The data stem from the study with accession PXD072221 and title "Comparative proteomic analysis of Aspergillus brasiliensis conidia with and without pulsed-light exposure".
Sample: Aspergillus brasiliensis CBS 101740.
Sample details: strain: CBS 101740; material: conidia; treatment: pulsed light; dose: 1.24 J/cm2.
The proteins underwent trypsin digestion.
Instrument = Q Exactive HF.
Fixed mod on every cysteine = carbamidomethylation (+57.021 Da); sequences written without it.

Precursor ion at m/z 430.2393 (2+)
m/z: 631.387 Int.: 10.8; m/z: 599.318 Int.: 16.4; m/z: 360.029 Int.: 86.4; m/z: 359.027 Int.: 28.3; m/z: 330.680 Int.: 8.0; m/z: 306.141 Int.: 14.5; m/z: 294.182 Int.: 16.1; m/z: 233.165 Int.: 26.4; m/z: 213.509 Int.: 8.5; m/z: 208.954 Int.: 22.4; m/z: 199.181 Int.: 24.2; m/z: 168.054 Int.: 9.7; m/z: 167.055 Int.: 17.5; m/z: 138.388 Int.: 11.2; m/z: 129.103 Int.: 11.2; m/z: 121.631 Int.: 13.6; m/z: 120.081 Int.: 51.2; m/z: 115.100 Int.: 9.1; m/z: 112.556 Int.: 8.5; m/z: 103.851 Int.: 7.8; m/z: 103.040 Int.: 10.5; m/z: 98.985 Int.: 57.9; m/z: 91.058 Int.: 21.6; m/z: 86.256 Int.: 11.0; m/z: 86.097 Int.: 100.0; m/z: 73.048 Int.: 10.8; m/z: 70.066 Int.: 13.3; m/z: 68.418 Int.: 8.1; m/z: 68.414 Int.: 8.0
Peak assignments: 294.182: y2 +FK, 599.318: y5 +TGF, 129.103: y1-H2O, 233.165: a2, 86.097: imm. L/I, 120.081: imm. F
Best match: LFTGFFK (80%)
Precursor neutral mass: 858.464 Da